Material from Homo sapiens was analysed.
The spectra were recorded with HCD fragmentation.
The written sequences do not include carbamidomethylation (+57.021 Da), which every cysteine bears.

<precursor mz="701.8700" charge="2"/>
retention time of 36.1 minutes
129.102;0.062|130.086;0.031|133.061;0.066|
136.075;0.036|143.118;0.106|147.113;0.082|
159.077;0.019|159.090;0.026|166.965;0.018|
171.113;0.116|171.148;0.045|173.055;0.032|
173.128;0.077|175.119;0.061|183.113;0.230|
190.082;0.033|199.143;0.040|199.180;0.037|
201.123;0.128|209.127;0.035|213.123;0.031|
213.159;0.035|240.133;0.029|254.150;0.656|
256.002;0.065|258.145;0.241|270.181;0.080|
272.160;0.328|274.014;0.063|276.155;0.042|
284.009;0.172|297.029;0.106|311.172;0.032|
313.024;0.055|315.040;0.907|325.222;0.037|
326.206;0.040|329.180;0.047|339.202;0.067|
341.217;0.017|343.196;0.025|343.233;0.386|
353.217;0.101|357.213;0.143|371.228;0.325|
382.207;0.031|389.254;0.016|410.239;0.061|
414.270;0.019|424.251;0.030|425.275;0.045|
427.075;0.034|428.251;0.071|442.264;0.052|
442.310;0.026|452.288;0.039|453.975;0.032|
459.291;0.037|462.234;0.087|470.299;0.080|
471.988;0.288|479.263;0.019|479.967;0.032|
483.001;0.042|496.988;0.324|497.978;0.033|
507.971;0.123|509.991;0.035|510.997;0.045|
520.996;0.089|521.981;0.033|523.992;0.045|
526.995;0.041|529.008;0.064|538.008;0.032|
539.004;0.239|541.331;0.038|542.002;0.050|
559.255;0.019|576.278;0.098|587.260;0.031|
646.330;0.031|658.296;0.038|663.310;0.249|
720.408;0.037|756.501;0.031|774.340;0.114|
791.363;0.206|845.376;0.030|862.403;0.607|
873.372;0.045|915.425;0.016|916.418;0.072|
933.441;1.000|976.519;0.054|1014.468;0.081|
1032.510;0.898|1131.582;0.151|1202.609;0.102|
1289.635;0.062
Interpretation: LSAVVAAQSNWEK
Chance of being right: 99%
Theoretical neutral mass: 1401.7252 Da
Precursor mass error: +0.2 ppm
Share of listed intensity explained: 62%
Organism: Homo sapiens
Neutral mass: 1401.725 Da
Order not fixed by the main ion series: none
Peak labels: 129.102 (y1-18), 130.086 (y1-17), 143.118 (int. AV-28), 147.113 (y1), 159.077 (int. SA), 159.090 (imm(W)), 171.113 (int. AV), 171.148 (int. VV-28), 173.128 (a2), 183.113 (b2-18), 199.143 (int. VV), 201.123 (b2), 254.150 (b3-18), 258.145 (y2-18), 270.181 (int. AVV), 272.160 (b3), 276.155 (y2), 341.217 (int. AVVA), 343.233 (a4), 353.217 (b4-18), 357.213 (int. SAVV), 371.228 (b4), 452.288 (b5-18), 462.234 (y3), 470.299 (b5), 541.331 (b6), 559.255 (y4-17), 576.278 (y4), 663.310 (y5), 774.340 (y6-17), 791.363 (y6), 845.376 (y7-17), 862.403 (y7), 915.425 (y8-18), 916.418 (y8-17), 933.441 (y8), 1032.510 (y9), 1131.582 (y10), 1202.609 (y11), 1289.635 (y12)